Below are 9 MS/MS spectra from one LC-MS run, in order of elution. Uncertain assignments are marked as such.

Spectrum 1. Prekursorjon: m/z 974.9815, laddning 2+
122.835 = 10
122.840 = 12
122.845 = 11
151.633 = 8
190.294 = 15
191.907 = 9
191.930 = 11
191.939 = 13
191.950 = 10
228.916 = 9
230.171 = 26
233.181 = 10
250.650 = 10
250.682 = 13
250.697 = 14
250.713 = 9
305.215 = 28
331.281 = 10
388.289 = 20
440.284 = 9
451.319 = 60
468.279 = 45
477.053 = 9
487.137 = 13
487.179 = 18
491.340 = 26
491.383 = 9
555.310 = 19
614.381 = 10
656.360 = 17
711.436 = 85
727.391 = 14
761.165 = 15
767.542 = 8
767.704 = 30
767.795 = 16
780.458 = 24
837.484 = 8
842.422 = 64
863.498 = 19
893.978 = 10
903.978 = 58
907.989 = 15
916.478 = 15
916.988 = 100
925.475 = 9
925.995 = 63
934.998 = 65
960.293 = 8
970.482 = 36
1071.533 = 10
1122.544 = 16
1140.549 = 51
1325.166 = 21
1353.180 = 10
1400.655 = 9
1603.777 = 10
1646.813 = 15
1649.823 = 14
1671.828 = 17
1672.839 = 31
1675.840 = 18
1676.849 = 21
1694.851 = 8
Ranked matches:
1. (+304.21)-YSTADQTS(+79.97)PYK(+304.21): 99%
Precursor error: +0.4 ppm; Bonds covered: 10 of 10; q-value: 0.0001; Species: Mus musculus; Order taken from the database: none
Peak identities: 305.215 [whole tag] | 440.284 [a1] | 451.319 [y1] | 468.279 [b1] | 555.310 [b2] | 614.381 [y2] | 656.360 [b3] | 711.436 [y3] | 727.391 [b4] | 780.458 [y4-H3PO4] | 842.422 [b5] | 925.995 [precursor-H3PO4++] | 970.482 [b6] | 1071.533 [b7] | 1140.549 [b8-H3PO4] | 1400.655 [b10-H3PO4]

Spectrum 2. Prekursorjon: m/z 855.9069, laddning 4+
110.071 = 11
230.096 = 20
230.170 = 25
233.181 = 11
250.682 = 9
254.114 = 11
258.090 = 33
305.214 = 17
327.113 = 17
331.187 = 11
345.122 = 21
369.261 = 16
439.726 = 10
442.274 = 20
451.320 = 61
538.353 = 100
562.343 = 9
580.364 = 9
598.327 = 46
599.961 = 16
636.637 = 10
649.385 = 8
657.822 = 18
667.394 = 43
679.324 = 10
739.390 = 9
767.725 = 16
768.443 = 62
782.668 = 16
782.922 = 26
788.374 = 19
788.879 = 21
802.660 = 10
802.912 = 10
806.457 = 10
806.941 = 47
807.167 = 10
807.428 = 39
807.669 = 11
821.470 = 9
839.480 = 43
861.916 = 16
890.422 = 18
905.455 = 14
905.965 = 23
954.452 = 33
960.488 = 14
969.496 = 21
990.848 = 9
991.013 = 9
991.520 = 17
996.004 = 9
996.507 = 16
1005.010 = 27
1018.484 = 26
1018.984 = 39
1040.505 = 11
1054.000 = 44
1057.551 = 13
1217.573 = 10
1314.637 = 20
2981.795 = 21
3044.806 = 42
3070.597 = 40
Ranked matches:
1. (+304.21)-HSS(+79.97)PITDREPAFGQQAPC(+57.02)SMATESK(+304.21): 75%
2. (+304.21)-HS(+79.97)SPITDREPAFGQQAPC(+57.02)SMATESK(+304.21): 20%
The peaks do not settle the modification site.
Species: Mus musculus
Peak identities (best match): 110.071 [imm. H] | 230.096 [int(PC(+57.02)-CO)] | 258.090 [int(PC(+57.02))] | 305.214 [whole tag] | 327.113 [int(PC(+57.02)S-H2O)] | 345.122 [int(PC(+57.02)S)] | 442.274 [b1] | 451.320 [y1] | 538.353 [y2] | 598.327 [b3-H3PO4] | 636.637 [b14+++] | 649.385 [y3-H2O] | 657.822 [y9++] | 667.394 [y3] | 679.324 [b15+++] | 739.390 [b11-H3PO4++] | 768.443 [y4] | 788.374 [b11++] | 788.879 [b11++ iso1] | 821.470 [y5-H2O] | 839.480 [y5] | 861.916 [b12++] | 890.422 [b13++] | 954.452 [b14++] | 969.496 [b15-H3PO4++] | 1005.010 [b16-H3PO4++] | 1018.484 [b15++] | 1018.984 [b15++ iso1] | 1054.000 [b16++] | 1057.551 [y7] | 1217.573 [y8] | 1314.637 [y9]

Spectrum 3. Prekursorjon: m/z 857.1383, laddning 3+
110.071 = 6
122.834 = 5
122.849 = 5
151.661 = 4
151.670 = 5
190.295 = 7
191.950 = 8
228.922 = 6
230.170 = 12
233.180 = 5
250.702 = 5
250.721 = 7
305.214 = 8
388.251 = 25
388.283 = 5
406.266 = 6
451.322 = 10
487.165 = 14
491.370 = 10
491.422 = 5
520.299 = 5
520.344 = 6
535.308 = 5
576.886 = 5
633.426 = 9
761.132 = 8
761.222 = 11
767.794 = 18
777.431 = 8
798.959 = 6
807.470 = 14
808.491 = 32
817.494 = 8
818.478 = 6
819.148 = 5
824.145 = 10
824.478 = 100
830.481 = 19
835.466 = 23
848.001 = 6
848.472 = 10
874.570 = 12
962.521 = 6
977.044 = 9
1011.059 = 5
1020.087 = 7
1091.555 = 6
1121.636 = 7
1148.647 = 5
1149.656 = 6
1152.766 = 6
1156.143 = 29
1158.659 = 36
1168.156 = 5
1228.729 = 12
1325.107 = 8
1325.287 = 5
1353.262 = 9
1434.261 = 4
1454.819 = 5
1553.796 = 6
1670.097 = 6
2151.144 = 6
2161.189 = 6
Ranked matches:
1. (+304.21)-ETLEGQEEVSK(+304.21)LS(+79.97)K(+304.21): 95%
Precursor error: +2.4 ppm; Bonds covered: 5 of 13; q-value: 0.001; Species: Mus musculus; Order taken from the database: E1-T2, L3-E4, G5-Q6, E8-S13
Peak identities: 305.214 [whole tag] | 406.266 [a1] | 451.322 [y1] | 520.344 [y2-H3PO4] | 535.308 [b2] | 576.886 [y5-H3PO4++] | 633.426 [y3-H3PO4] | 777.431 [b4] | 824.478 [precursor-H3PO4+++] | 848.001 [y10-H3PO4++] | 962.521 [b6] | 1011.059 [b13-H3PO4++] | 1091.555 [b7] | 1152.766 [y5-H3PO4]

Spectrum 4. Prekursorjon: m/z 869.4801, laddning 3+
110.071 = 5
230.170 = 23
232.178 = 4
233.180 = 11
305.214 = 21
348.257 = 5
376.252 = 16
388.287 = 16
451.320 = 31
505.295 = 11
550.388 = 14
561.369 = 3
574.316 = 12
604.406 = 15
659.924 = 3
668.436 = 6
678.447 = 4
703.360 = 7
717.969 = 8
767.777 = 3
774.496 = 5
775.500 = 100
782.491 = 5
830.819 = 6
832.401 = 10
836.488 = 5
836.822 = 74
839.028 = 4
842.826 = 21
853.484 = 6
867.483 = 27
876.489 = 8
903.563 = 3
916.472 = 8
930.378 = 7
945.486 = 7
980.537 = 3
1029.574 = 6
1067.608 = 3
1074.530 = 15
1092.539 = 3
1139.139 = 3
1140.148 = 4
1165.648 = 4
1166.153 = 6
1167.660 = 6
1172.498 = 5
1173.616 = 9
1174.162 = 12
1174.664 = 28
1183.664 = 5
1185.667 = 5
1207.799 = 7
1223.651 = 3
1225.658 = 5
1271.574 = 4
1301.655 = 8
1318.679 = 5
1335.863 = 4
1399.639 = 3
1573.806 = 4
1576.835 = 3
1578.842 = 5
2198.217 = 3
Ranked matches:
1. (+304.21)-AES(+79.97)EELEVQK(+304.21)PQVK(+304.21): 99%
Precursor error: -0.0 ppm; Bonds covered: 11 of 13; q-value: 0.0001; Species: Mus musculus; Order taken from the database: S3-E5
Peak identities: 305.214 [whole tag] | 348.257 [a1] | 376.252 [b1] | 451.320 [y1] | 505.295 [b2] | 550.388 [y2] | 561.369 [int(QK(+304.21))] | 574.316 [b3-H3PO4] | 604.406 [y5++] | 659.924 [y6-NH3++] | 668.436 [y6++] | 678.447 [y3] | 703.360 [b4-H3PO4] | 717.969 [y7++] | 775.500 [y4] | 782.491 [y8++] | 832.401 [b5-H3PO4] | 836.822 [precursor-H3PO4+++] | 839.028 [y9++] | 867.483 [b10-H3PO4++] | 916.472 [b10++] | 930.378 [b5] | 945.486 [b6-H3PO4] | 1029.574 [b13-H3PO4++] | 1074.530 [b7-H3PO4] | 1172.498 [b7] | 1207.799 [y5] | 1271.574 [b8] | 1301.655 [b9-H3PO4] | 1335.863 [y6] | 1399.639 [b9]

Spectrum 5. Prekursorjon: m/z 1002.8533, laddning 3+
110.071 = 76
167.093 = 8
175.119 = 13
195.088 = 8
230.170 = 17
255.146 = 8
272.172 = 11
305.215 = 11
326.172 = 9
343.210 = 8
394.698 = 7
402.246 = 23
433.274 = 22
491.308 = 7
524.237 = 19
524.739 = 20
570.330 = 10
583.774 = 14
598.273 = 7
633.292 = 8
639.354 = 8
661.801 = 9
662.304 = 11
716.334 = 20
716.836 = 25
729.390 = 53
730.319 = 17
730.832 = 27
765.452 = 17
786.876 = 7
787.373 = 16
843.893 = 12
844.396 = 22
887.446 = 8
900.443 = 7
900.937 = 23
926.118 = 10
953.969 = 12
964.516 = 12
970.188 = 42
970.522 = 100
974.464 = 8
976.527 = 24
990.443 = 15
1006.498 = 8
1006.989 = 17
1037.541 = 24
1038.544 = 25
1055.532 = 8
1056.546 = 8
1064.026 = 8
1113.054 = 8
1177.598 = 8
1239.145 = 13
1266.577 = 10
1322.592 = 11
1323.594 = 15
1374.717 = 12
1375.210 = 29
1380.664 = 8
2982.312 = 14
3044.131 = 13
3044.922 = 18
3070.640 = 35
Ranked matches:
1. (+304.21)-QHSY(+79.97)DTFVDLQK(+304.21)EEAALAPR: 45%
2. (+304.21)-QHS(+79.97)YDTFVDLQK(+304.21)EEAALAPR: 40%
The peaks do not settle the modification site.
Species: Mus musculus
Peak identities (best match): 110.071 [imm. H] | 175.119 [y1] | 255.146 [y2-NH3] | 272.172 [y2] | 305.215 [whole tag] | 343.210 [y3] | 433.274 [b1] | 570.330 [b2] | 639.354 [b3-H2O] | 730.319 [b9-H2O++] | 765.452 [y11++] | 970.188 [precursor-H3PO4+++] | 970.522 [precursor-H3PO4+++ iso1]

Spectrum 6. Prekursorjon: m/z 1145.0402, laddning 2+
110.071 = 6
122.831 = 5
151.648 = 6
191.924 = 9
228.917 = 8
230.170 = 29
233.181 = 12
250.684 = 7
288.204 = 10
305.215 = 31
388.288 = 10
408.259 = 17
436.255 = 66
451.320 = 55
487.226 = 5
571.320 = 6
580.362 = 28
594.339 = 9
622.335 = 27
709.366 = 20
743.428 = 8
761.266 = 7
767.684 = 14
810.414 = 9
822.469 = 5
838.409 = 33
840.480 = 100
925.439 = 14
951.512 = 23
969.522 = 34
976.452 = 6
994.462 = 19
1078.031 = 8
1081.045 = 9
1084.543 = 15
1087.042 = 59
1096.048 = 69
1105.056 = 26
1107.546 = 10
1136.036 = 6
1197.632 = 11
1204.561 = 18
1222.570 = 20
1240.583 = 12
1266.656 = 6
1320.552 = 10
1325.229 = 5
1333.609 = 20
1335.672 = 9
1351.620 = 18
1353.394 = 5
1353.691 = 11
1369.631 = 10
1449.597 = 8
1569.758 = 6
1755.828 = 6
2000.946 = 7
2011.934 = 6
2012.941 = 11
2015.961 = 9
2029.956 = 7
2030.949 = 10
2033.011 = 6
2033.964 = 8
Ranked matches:
1. (+304.21)-MWSESS(+79.97)LDEPYEK(+304.21): 99%
Precursor error: +3.9 ppm; Bonds covered: 12 of 12; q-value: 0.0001; Species: Mus musculus; Order taken from the database: none
Peak identities: 305.215 [whole tag] | 408.259 [a1] | 436.255 [b1] | 451.320 [y1] | 580.362 [y2] | 594.339 [a2] | 622.335 [b2] | 709.366 [b3] | 743.428 [y3] | 810.414 [a4] | 822.469 [y4-H2O] | 838.409 [b4] | 840.480 [y4] | 925.439 [b5] | 951.512 [y5-H2O] | 969.522 [y5] | 994.462 [b6-H3PO4] | 1084.543 [y6] | 1096.048 [precursor-H3PO4++] | 1107.546 [b7-H3PO4] | 1136.036 [precursor-H2O++] | 1197.632 [y7] | 1222.570 [b8-H3PO4] | 1266.656 [y8-H3PO4] | 1320.552 [b8] | 1351.620 [b9-H3PO4] | 1353.691 [y9-H3PO4] | 1449.597 [b9] | 1569.758 [y11-H3PO4] | 1755.828 [y12-H3PO4]

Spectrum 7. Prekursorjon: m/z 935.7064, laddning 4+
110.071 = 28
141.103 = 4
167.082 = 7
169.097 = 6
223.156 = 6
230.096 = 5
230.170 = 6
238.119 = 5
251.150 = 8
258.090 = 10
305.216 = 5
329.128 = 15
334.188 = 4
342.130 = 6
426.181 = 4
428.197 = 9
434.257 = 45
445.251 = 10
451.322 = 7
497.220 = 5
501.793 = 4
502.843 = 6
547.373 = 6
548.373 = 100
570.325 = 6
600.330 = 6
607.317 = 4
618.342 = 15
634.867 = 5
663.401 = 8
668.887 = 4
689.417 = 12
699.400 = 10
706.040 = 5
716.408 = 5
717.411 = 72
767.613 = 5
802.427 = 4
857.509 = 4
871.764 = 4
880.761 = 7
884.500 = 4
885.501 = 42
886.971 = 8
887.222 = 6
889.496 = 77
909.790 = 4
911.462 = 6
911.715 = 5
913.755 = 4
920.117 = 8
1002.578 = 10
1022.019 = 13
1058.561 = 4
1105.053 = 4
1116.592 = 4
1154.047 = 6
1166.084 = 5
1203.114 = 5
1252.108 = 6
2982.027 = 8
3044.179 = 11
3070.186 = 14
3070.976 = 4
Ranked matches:
1. (+304.21)-EPSVPAPC(+57.02)AVSAAFERS(+79.97)PS(+79.97)PVHLPEDPK(+304.21): 75%
2. (+304.21)-EPSVPAPC(+57.02)AVS(+79.97)AAFERSPS(+79.97)PVHLPEDPK(+304.21): 10%
The peaks do not settle the modification site.
Species: Mus musculus
Peak identities (best match): 110.071 [imm. H] | 141.103 [int(PA-CO)] | 169.097 [int(PA)] | 223.156 [int(HL-CO)] | 230.096 [int(PC(+57.02)-CO)] | 251.150 [int(HL)] | 258.090 [int(PC(+57.02))] | 305.216 [whole tag] | 329.128 [int(APC(+57.02))] | 334.188 [int(PVH)] | 342.130 [int(PED)] | 426.181 [int(PAPC(+57.02))] | 428.197 [int(PC(+57.02)AV)] | 434.257 [b1] | 445.251 [y5++] | 451.322 [y1] | 497.220 [int(PAPC(+57.02)A)] | 501.793 [y6++] | 548.373 [y2] | 570.325 [y7++] | 600.330 [b3-H2O] | 618.342 [b3] | 663.401 [y3] | 689.417 [a4] | 699.400 [b4-H2O] | 717.411 [b4] | 857.509 [a6] | 885.501 [b6] | 889.496 [y5] | 1002.578 [y6] | 1022.019 [b17-H3PO4++] | 1154.047 [b19-H3PO4++] | 1252.108 [b21-H3PO4++]

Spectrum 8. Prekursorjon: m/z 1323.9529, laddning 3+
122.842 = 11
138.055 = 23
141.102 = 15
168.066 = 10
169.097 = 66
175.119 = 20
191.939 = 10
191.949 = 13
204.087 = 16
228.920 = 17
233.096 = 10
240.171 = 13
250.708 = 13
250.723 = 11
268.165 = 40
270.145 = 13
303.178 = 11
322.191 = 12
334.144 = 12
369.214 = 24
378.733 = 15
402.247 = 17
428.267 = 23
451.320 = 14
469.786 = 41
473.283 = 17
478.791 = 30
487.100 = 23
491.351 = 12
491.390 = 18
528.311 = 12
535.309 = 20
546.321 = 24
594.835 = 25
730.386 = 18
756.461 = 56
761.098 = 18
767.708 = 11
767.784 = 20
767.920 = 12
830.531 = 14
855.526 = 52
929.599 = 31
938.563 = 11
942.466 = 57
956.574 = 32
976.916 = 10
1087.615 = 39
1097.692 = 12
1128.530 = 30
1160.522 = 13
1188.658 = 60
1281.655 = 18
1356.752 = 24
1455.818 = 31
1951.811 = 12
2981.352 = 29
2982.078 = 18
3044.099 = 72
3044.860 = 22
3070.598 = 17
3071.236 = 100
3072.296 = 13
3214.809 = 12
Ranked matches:
1. (+304.21)-GPSPLVTMTPAVPAVT(+79.97)PVDEESS(+79.97)DGEPDQEAVQR: 35%
2. (+304.21)-GPSPLVTMTPAVPAVT(+79.97)PVDEES(+79.97)SDGEPDQEAVQR: 35%
3. (+304.21)-GPSPLVTMTPAVPAVTPVDEES(+79.97)S(+79.97)DGEPDQEAVQR: 20%
The peaks do not settle the modification site.
Species: Mus musculus
Peak identities (best match): 175.119 [y1] | 268.165 [int(PAV)] | 270.145 [int(TPA)] | 303.178 [y2] | 334.144 [int(TMT)] | 369.214 [int(TPAV)] | 402.247 [y3] | 473.283 [y4] | 528.311 [b3-H2O] | 546.321 [b3] | 730.386 [y6] | 756.461 [b5] | 855.526 [b6] | 938.563 [b7-H2O] | 942.466 [y8] | 956.574 [b7] | 1087.615 [b8] | 1128.530 [y10] | 1188.658 [b9] | 1356.752 [b11] | 1455.818 [b12]

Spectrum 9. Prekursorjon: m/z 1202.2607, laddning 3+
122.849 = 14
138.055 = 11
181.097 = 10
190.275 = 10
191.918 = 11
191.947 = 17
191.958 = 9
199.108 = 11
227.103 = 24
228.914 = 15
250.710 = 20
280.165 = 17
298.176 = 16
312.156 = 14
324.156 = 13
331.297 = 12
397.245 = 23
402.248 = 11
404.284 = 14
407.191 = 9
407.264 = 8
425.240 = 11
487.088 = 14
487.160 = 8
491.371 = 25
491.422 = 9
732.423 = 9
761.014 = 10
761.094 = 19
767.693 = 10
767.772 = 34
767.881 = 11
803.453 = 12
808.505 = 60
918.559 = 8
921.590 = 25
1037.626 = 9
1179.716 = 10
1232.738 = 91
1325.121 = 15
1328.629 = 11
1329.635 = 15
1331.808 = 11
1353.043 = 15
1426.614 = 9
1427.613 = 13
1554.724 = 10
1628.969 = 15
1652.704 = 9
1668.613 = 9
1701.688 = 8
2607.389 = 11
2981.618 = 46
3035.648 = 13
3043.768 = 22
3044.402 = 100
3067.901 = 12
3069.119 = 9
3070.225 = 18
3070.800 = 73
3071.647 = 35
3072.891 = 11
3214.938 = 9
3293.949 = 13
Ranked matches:
1. (+304.21)-VAGEAAET(+79.97)DS(+79.97)EPEPEPTVVPVDLPPLVVQR: 90%
Precursor error: +7.8 ppm; Bonds covered: 9 of 29; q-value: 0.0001; Species: Mus musculus; Order taken from the database: A2-A5, E7-E15, P16-V18, P20-D22, P24-V27, V28-R30
Peak identities: 280.165 [int(PTV-H2O)] | 298.176 [int(PTV)] | 312.156 [int(PVD)] | 324.156 [int(PEP)] | 397.245 [int(PTVV)] | 402.248 [y3] | 404.284 [b1] | 407.264 [int(PPLV)] | 425.240 [int(PVDL)] | 732.423 [b5] | 803.453 [b6] | 808.505 [y7] | 921.590 [y8] | 1232.738 [y11] | 1331.808 [y12] | 1426.614 [b11-H3PO4] | 1427.613 [b11-H3PO4 iso1] | 1628.969 [y15] | 1652.704 [b13-H3PO4]

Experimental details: The biological material was derived from Mus musculus. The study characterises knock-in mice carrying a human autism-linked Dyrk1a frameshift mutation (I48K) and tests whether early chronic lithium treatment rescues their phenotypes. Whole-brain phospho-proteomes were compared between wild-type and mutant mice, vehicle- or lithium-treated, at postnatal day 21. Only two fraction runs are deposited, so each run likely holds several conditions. Sample details: material: whole brain; time: postnatal day 21; extract: phosphopeptide immunoaffinity enrichment. The peptides result from digestion with trypsin. Data were collected with HCD fragmentation on Orbitrap Fusion.